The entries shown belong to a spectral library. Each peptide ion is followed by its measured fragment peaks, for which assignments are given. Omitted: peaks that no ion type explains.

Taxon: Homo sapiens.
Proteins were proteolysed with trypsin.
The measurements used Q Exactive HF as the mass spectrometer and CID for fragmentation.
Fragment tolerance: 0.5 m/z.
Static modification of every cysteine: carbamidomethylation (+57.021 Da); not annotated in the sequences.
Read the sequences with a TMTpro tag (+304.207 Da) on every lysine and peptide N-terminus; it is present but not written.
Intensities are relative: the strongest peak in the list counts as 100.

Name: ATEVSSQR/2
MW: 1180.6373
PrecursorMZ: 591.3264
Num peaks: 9
376.27 29 b1
576.29 86 y5
577.19 13 y5 isotope
582.33 100 precursor-H2O++
606.31 56 b3
792.39 24 b5
806.35 48 y7
807.55 24 y7 isotope
1007.55 20 b7
Conf.: secure

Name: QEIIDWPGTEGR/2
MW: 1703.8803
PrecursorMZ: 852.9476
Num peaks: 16
433.26 9 b1
444.24 12 y4-H2O
462.19 7 y4
519.20 8 y5
562.27 14 b2
616.32 17 y6
647.32 6 a3
675.46 12 b3
784.39 7 y7-H2O
785.33 12 y7-NH3
786.35 6 y7-NH3 isotope
788.58 14 b4
802.41 96 y7
903.47 100 b5
1030.61 6 y9
1089.57 7 b6
Conf.: secure

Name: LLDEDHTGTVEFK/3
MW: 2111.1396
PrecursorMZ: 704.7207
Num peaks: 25
451.32 100 y1
452.27 19 y1 isotope
514.14 37 b6++
598.40 97 y2
599.31 17 y2 isotope
611.83 15 y8++
634.93 57 b9-H2O++
643.88 31 b9++
646.42 28 b3
660.53 18 y9-H2O++
669.51 55 y9++
684.43 59 b10-H2O++
698.84 30 precursor-H2O+++
727.48 71 y3
728.50 15 y3 isotope
749.01 53 b11-H2O++
757.94 72 b11++
775.37 23 b4
822.43 33 b12-H2O++
826.44 26 y4
831.48 31 b12++
890.48 36 b5
984.58 30 y6
1027.49 15 b6
1068.57 20 y7-NH3
Conf.: secure

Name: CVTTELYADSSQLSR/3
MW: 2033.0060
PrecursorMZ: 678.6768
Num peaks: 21
262.25 21 y2
375.25 16 y3
503.34 20 y4
504.78 31 y9-H2O++ or b6++
564.42 12 b2
586.49 57 b7++
590.31 18 y5
621.99 37 b8++
659.30 9 y6-H2O
723.17 33 b10++
792.43 31 y7
830.80 13 b12++
845.40 8 y8-H2O
863.42 21 y8
864.45 11 y8 isotope
887.32 100 b13++
895.44 20 b5
896.40 10 b5 isotope
930.73 40 b14++
1008.48 19 b6 or y9-H2O
1026.45 10 y9
Conf.: secure

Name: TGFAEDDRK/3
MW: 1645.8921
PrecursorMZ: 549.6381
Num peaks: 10
361.74 100 y3++
406.22 13 b1
451.30 74 y1
452.37 29 y1 isotope
519.28 26 y6++
520.90 19 b7++
543.61 41 precursor-H2O+++
681.59 40 b4
925.46 49 b6
926.44 19 b6 isotope
Conf.: secure

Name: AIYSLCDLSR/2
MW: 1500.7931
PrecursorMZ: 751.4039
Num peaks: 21
348.26 5 a1
375.25 21 y3
376.28 100 b1
377.31 6 b1 isotope
461.38 2 a2
489.32 11 b2
652.42 11 b3
721.40 3 b4-H2O
739.40 6 b4
742.34 12 precursor-H2O++
834.50 3 b5-H2O
850.44 7 y7
852.54 5 b5
1012.55 3 b6
1013.45 18 y8
1014.50 4 y8 isotope
1126.54 12 y9
1127.55 29 b7
1128.52 6 b7 isotope
1240.58 2 b8
1327.65 4 b9
Conf.: secure